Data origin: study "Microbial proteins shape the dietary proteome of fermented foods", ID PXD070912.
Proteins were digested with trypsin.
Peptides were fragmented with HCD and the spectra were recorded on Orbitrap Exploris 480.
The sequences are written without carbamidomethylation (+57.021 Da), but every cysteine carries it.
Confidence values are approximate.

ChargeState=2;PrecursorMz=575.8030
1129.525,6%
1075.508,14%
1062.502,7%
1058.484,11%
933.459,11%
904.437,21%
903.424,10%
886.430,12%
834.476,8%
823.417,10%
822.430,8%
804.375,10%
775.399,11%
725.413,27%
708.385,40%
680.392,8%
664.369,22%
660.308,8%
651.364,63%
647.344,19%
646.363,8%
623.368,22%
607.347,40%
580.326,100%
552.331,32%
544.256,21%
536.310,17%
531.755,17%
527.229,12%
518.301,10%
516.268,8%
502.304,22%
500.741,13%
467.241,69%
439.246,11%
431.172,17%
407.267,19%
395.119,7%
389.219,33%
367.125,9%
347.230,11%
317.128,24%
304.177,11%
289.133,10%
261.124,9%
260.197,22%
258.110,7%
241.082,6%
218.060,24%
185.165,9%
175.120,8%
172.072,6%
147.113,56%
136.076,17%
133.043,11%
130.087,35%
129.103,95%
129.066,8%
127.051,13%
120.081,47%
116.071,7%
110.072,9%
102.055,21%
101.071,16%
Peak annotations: 133.043: a1; 136.076: Y immonium; 218.060: b2; 289.133: a3; 304.177: y5^2; 317.128: b3; 347.230: y3; 431.172: b4; 527.229: b5-17; 544.256: b5; 607.347: y5; 804.375: b7; 834.476: y7
ID: CGVNIPYKIS
How sure: 90%
Close rivals: CGVNLPYKIS - 10%
The sequence fits with Ile and with Leu.
Modified residues: only the fixed ones
Formula: C51H83N13O15S
Calculated mass: 1149.5852 Da
Matched intensity: 17%
Backbone bonds with an ion: 5 of 9
Precursor neutral mass: 1149.591 Da
Residues the ladder does not order: C1-G2, P6-Y7, K8-S10